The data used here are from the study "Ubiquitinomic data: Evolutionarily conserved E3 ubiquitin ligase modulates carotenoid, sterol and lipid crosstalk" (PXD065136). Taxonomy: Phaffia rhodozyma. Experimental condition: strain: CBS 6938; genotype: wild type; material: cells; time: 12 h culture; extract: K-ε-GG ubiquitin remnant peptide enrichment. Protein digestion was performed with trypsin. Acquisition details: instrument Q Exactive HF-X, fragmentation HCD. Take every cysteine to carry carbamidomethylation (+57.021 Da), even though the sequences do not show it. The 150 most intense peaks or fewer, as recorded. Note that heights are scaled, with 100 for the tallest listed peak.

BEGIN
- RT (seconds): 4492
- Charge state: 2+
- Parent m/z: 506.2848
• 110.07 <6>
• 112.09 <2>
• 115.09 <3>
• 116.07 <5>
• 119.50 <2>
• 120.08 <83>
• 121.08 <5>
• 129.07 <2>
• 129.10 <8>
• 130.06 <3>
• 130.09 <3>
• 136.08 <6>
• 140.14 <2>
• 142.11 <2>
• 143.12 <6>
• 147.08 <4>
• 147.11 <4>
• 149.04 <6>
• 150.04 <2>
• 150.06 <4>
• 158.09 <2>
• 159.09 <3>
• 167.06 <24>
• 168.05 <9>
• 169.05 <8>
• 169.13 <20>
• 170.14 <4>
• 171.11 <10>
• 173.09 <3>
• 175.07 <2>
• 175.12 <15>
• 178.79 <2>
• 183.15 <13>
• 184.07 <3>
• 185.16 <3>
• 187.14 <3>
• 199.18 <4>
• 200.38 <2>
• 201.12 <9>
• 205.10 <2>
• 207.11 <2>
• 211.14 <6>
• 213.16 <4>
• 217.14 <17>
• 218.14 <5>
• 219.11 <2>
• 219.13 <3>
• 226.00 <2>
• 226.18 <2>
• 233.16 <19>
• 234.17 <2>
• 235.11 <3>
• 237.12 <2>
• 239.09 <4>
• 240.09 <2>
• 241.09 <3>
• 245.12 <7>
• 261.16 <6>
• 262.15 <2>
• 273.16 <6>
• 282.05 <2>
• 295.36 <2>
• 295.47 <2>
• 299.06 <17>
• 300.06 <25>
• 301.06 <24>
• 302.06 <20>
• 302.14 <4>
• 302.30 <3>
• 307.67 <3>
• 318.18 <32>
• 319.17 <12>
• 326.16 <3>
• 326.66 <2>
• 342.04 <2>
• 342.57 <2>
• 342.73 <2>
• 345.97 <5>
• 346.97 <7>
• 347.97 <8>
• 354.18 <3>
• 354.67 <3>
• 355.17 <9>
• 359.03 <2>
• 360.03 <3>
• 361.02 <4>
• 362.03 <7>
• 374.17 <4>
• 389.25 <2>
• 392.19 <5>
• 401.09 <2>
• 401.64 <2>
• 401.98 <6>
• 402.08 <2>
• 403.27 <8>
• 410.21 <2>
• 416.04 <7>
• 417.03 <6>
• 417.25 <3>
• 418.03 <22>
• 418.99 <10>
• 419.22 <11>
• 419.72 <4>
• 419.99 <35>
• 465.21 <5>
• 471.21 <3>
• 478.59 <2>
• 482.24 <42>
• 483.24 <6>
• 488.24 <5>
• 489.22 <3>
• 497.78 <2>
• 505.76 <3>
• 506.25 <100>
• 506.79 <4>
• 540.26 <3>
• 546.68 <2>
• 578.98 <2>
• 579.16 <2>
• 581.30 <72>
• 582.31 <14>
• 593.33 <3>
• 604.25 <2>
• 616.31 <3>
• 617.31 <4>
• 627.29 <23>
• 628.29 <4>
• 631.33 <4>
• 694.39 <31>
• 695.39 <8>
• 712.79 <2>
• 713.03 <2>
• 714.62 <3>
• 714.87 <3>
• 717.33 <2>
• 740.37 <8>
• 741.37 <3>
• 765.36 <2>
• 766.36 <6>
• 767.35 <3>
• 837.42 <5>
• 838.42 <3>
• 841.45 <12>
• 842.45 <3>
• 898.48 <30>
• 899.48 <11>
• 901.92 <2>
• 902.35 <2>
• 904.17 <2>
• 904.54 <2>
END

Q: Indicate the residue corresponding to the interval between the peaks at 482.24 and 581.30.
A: The step is 99.06; valine (V) has residue mass 99.07 and matches it.

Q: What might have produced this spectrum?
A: {"LGFIVYGSR": "99%"}

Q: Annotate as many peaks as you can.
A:
y1: 175.12
y2: 262.15
y3: 319.17
y4: 482.24
y5: 581.30
y6: 694.39
y7: 841.45
y8: 898.48
b2: 171.11
b3: 318.18
y1-NH3: 158.09
y2-NH3: 245.12
y3-NH3: 302.14
y4-NH3: 465.21
a2: 143.12
GFIV internal: 417.25
immonium R-NH3: 112.09
immonium F: 120.08
immonium Y: 136.08
immonium F isotope: 121.08
y4 isotope: 483.24
y5 isotope: 582.31
y6 isotope: 695.39
y7 isotope: 842.45
y8 isotope: 899.48